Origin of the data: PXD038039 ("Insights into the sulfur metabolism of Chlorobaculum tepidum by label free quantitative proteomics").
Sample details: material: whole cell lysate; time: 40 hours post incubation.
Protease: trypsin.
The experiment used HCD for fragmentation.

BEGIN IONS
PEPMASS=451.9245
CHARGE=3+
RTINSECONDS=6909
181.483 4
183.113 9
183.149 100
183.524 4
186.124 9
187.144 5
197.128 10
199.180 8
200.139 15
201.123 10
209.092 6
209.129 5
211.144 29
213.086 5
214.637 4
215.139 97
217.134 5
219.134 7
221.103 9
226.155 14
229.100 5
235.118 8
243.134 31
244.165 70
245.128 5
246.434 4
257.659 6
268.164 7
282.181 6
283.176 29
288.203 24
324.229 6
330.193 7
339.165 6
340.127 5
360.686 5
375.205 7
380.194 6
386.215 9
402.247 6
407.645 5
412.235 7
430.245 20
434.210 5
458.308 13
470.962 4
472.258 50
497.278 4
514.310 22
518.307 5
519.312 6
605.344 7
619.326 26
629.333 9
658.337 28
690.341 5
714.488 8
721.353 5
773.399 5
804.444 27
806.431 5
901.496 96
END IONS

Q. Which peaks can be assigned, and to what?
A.
244.17: y2 +PK
375.21: y3 +M
472.26: y4 +P
619.33: y5 +F
804.44: y7 +GK
901.50: y8 +P
243.13: b2 +IE
226.16: y2-H2O
215.14: a2
183.15: internal PL-CO
186.12: internal GK
211.14: internal PL
217.13: internal FP-CO
229.10: internal PM
245.13: internal FP
268.16: internal LPG
283.18: internal PGK
430.25: internal PGKF
658.34: internal PGKFPM

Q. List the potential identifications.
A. IEPLPGKFPMPK
Reliability: 0.99

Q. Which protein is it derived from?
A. Sulfide dehydrogenase, flavoprotein subunit, putative (CT1025, Q8KDM1), residues 349 to 360.